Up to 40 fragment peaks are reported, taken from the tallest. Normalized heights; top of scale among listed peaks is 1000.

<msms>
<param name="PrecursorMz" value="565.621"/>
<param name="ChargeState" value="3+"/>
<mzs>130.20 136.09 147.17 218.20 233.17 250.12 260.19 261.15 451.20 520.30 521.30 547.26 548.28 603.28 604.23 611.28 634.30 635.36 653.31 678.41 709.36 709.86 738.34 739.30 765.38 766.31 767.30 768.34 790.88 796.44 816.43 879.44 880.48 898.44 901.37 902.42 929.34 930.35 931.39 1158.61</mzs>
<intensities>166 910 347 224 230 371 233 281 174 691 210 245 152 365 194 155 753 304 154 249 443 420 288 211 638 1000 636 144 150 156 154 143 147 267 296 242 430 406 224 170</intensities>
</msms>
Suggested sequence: NYGRPVENSGTPYIK
Confidence in the match: firm, 99%
Other candidates: none
PTMs: none; Calculated monoisotopic mass: 1693.8424 Da; Backbone bonds with an ion: 9 of 14; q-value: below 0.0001; Protein: Extracellular solute-binding protein, family 5 (Tery_1920, Q113Z9); Protein positions: 234-248; Protein's organism: Trichodesmium erythraeum; Neutral mass: 1693.841 Da; Order taken from the database: G3-R4, P5-E7, G10-T11, P12-Y13
Peak identities:
ion	m/z
immonium Y	136.09
y1	147.17
a2	250.12
y2	260.19
b2-NH3 or y4++	261.15
y4	520.30
y4 iso1	521.30
y11++	603.28
y6	678.41
y13++	709.36
y7	765.38
b14-H2O++ or b14-NH3++	766.31
y14++	790.88
b7	816.43
y8	879.44

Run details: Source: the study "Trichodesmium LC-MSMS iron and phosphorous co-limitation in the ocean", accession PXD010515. The origin of the sample is Trichodesmium erythraeum IMS101. Sample details: strain: IMS101. Proteolysis: trypsin. Instrument used: Orbitrap Fusion. The fragment scans are low resolution (about ±0.5 m/z).